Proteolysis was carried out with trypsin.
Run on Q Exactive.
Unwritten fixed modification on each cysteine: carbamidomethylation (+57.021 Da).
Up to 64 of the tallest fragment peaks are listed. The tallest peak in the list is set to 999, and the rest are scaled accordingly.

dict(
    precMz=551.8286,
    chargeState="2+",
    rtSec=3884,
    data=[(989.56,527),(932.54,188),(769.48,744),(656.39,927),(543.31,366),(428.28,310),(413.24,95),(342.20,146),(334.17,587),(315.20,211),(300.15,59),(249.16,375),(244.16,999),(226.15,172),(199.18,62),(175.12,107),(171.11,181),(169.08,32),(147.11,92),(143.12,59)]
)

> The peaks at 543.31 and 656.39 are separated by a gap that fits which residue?
They sit 113.08 apart, and that matches leucine or isoleucine (L/I) (residue mass 113.08).

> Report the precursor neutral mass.
Take the m/z, subtract 1.00728, multiply what remains by 2, and you get 1101.643 Da.

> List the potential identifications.
LGYLLN(deam)LAPK [99%]

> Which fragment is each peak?
a2 at 143.12, y1 at 147.11, b2 at 171.11, y2-H2O at 226.15, y2 at 244.16, internal-N(deam)LA at 300.15, y3 at 315.20, b3 at 334.17, internal-LLN(deam) at 342.20, internal-LN(deam)LA at 413.24, y4 at 428.28, y5 at 543.31, y6 at 656.39, y7 at 769.48, y8 at 932.54, y9 at 989.56

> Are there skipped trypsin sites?
No site was missed.

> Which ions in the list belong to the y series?
y1, y2, y3, y4, y5, y6, y7, y8 and y9.

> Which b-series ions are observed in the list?
b2 and b3.

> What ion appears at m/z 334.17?
m/z 334.17 is identified as b3, representing the first 3 residues (LGY), charge 1+.